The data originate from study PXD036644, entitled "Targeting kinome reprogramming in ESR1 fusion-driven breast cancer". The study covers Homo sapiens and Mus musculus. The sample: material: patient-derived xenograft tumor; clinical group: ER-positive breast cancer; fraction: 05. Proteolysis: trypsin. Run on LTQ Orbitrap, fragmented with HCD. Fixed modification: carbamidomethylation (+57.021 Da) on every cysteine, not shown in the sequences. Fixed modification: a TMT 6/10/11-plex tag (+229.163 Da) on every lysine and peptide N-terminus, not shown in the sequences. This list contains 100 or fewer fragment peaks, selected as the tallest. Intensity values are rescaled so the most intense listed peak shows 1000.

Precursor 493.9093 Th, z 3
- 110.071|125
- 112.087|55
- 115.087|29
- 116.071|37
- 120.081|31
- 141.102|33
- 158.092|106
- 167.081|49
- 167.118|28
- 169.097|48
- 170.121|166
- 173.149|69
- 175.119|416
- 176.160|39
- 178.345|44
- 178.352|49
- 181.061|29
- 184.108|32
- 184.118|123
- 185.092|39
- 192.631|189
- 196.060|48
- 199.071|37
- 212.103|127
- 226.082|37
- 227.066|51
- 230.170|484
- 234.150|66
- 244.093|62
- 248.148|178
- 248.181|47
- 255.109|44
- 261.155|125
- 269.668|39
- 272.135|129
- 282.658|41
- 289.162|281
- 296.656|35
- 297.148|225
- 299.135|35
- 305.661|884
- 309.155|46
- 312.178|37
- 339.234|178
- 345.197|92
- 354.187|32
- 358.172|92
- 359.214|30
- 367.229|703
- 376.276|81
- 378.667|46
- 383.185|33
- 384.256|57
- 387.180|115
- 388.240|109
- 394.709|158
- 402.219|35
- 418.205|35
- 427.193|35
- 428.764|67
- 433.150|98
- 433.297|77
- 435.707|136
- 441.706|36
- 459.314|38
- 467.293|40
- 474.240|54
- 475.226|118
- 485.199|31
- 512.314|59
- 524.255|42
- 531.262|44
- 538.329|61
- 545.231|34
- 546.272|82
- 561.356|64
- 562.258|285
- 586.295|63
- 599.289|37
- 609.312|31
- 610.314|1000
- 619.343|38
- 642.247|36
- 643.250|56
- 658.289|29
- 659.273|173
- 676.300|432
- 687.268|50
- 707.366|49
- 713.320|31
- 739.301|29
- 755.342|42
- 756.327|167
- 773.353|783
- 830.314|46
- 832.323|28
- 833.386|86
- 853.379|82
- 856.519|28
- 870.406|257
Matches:
1. HQDPPNSGENR | near certain
Modifications: only the fixed ones; Chemical formula: C57[13C]4H95N20[15N]O22; Mass error: -0.3 ppm; Intensity explained: 70%; Source protein: Protein hinderin (KIAA1328, Q86T90)
Annotation: y1 175.119, y2 289.162, y3 418.205, y4 475.226, y5 562.258, y6 676.300, y7 773.353, y7++ 387.180, y8 870.406, y8++ 435.707, b1 367.229, b1++ 184.118, b2++ 248.148, b3 610.314, b3++ 305.661, b4 707.366, b4++ 354.187, y1-NH3 158.092, y2-NH3 272.135, y5-NH3 545.231, y6-H2O 658.289, y6-NH3 659.273, y7-H2O 755.342, y7-NH3 756.327, y7-NH3++ 378.667, y8-NH3 853.379, y8-NH3++ 427.193, b3-H2O++ 296.656, b3-NH3++ 297.148, a1 339.234, a2 467.293, internal PN-CO 184.108, internal PN 212.103, internal QD 244.093, internal PNS 299.135, internal PPN 309.155, internal PNSGE 485.199, imm H 110.071, imm R-NH3 112.087, whole tag 230.170